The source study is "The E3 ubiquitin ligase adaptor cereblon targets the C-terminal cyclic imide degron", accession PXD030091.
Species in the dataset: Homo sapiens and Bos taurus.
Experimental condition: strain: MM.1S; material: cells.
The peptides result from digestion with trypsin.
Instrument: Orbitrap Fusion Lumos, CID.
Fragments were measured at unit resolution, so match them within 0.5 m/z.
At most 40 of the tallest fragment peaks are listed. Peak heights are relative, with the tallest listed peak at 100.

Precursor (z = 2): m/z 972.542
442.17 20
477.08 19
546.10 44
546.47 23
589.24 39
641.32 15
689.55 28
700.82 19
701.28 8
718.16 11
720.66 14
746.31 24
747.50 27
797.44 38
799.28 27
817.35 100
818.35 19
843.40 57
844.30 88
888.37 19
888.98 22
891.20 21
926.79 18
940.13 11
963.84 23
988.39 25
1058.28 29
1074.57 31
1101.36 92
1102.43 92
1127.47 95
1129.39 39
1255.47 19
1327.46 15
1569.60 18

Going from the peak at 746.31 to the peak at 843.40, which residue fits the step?
Taking the difference yields 97.09, in agreement with proline (P), residue mass 97.05.

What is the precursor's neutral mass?
1943.069 Da, calculated as (m/z − 1.00728) × 2.

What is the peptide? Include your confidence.
[+229.1629]-ASASATVAVNPGPDTK[+229.1629] (99%)

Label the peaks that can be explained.
817.35 b(7) | 1127.47 y(9) | 1101.36 b(10) | 843.40 y(6) | 546.10 b(4) | 589.24 a(5) | 689.55 y(4) | 799.28 b(7)-H2O | 746.31 y(5) | 442.17 b(3)-NH3 | 818.35 b(7) 13C | 477.08 y(2) | 888.37 b(8) | 1255.47 b(12) | 1327.46 y(11) | 718.16 b(6) | 701.28 b(6)-NH3

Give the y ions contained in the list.
y2, y4, y5, y6, y9 and y11.

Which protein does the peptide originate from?
Beta-crystallin B1 (CRYBB1, P53674, Homo sapiens), residues 7 to 22.